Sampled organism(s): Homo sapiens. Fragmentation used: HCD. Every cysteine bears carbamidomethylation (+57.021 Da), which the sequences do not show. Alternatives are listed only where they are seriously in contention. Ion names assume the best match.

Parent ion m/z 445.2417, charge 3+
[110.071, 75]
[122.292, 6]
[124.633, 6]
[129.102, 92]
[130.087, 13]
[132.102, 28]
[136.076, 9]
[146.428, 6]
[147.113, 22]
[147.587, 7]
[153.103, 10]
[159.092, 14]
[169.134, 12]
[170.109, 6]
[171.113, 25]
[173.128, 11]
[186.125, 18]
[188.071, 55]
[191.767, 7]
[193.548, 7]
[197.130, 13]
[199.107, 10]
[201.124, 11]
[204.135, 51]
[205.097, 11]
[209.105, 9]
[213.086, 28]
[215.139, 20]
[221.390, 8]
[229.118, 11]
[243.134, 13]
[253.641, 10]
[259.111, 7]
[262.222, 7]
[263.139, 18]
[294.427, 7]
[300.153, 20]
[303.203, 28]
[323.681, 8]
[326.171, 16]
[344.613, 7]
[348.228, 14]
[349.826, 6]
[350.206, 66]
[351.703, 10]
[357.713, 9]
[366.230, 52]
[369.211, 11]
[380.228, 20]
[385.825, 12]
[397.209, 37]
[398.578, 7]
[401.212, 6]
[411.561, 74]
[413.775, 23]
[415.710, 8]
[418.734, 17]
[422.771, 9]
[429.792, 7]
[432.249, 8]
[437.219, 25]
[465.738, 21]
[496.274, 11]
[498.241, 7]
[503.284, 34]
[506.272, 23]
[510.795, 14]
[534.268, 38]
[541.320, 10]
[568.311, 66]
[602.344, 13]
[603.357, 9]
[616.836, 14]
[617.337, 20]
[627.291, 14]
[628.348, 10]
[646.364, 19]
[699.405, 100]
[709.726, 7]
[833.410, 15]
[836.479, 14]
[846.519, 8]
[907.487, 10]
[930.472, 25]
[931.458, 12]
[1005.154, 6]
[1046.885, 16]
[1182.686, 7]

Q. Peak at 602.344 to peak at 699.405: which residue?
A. Peak-to-peak difference 97.061; matches proline (P), residue mass 97.053.

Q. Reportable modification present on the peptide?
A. No reportable modification.

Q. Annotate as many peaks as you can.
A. y1 = 147.113, y2 = 204.135, y3 = 303.203, y4 = 432.249, y5 = 503.284, y6 = 602.344, y7 = 699.405, y7 2+ = 350.206, y8 2+ = 418.734, y10 2+ = 510.795, y11 2+ = 568.311, y12 2+ = 616.836, y12 3+ = 411.561, b2 = 199.107, y1-H2O = 129.102, y1-NH3 = 130.087, y2-H2O = 186.125, a2 = 171.113, int. DLA = 300.153, int. PDL = 326.171, int. PDLA = 397.209, int. DLAH = 437.219, int. PVAEV = 496.274, int. PDLAH = 534.268, immonium H = 110.071, y12 2+ 13C = 617.337

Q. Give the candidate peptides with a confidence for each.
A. TPDLAHPVAEVGK (99%)